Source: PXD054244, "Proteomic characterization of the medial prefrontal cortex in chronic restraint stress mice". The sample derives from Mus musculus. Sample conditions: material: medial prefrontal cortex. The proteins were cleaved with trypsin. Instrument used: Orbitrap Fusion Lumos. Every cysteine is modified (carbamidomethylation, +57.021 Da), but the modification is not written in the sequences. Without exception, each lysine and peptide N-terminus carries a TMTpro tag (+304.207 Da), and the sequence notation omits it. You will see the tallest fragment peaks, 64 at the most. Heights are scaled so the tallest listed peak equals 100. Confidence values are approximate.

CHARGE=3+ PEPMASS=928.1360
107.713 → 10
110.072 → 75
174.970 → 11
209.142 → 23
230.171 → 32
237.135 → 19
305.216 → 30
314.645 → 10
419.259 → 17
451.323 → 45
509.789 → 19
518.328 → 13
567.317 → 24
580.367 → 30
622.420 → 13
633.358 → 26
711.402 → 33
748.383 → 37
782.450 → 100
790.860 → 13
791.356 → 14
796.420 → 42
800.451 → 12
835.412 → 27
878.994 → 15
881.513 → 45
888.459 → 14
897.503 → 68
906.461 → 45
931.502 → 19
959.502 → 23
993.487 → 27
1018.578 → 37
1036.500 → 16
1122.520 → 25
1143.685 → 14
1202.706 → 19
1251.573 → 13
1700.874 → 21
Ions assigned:
y1 +K 451.32
y2 +E 580.37
y3 +M 711.40
y4 +A 782.45
y5 +V 881.51
y6 +H 1018.58
y6++ 509.79
y8 +AL 1202.71
b1 +N 419.26
b2 +V 518.33
b3 +D 633.36
b4 +D 748.38
b5 +S 835.41
b6 +A 906.46
b7 +S 993.49
b8 +E 1122.52
b9 +E 1251.57
b17++ 1036.50
int HV-CO 209.14
int HV 237.14
imm H 110.07
whole tag 305.22
Call: NVDDSASEESNQALHVAMEK
Est. probability: 99%
Alternatives: nothing close
Formula: C103[13C]14H190N28[15N]4O43S | Monoisotopic mass: 2781.3736 Da | Precursor error: +4.5 ppm | Intensity explained: 67% | Taxon: Mus musculus | Observed mass: 2781.386 Da | Order not fixed by the main ion series: S10-Q12, A13-L14